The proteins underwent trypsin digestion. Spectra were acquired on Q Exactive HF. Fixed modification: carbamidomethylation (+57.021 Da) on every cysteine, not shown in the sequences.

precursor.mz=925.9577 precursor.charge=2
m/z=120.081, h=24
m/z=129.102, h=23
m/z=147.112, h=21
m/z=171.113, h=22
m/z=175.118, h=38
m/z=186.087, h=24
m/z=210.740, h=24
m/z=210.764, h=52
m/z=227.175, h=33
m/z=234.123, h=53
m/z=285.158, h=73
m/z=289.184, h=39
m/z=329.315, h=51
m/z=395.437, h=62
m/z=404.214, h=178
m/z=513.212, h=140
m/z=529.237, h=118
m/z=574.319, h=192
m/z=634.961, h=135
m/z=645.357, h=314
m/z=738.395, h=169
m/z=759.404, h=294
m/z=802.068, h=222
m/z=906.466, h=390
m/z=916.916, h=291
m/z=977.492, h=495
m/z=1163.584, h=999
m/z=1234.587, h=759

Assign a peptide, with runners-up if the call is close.
LGNFNAAADAFNAGIDAAK, 0.99

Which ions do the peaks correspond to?
y1 = 147.11 | y3 = 289.18 | y4 = 404.21 | y6 = 574.32 | y7 = 645.36 | y8 = 759.40 | y9 = 906.47 | y10 = 977.49 | y12 = 1163.58 | y13 = 1234.59 | b2 = 171.11 | b3 = 285.16 | y1-H2O = 129.10 | b5-NH3 = 529.24 | internal-NA = 186.09 | imm(F) = 120.08